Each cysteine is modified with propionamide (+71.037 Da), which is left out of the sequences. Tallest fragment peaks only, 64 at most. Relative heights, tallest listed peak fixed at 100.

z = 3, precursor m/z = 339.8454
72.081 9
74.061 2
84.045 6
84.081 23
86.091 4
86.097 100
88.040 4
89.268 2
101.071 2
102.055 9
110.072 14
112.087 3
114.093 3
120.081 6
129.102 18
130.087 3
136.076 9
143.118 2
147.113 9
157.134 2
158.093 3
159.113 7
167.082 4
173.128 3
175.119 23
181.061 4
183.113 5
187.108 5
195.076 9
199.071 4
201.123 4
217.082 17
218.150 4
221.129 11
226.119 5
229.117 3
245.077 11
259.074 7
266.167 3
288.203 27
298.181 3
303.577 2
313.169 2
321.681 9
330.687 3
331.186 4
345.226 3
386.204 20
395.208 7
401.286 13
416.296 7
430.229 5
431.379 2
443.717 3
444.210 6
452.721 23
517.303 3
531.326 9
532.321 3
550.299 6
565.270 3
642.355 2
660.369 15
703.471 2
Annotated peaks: 175.119 (y1), 288.203 (y2), 416.296 (y3), 531.326 (y4), 266.167 (y4++), 660.369 (y5), 330.687 (y5++), 395.208 (y6++), 452.721 (y7++), 229.117 (b2), 158.093 (y1-NH3), 642.355 (y5-H2O), 321.681 (y5-H2O++), 386.204 (y6-H2O++), 443.717 (y7-H2O++), 444.210 (y7-NH3++), 201.123 (a2), 217.082 (internal DE-CO), 245.077 (internal DE), 84.045 (Imm-E-H2O), 84.081 (Imm-K-NH3), 86.097 (Imm-L/I), 88.040 (Imm-D), 102.055 (Imm-E), 112.087 (Imm-R-NH3)
Peptide: LDEEDKLR
Assignment confidence: 0.99
PTMs: none; Chemical formula: C42H72N12O17; Calculated mass: 1016.5138 Da; Intensity explained: 63%; Cleavages seen: 7 of 7; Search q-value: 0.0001

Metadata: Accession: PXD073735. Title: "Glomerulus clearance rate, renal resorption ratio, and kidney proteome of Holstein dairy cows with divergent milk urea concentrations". Derived from Bos taurus. Sample details: strain: German Holstein; material: kidney cortex and medulla; medium: total mixed ration, 15% crude protein. Proteolysis was carried out with trypsin. Spectra from Q Exactive HF.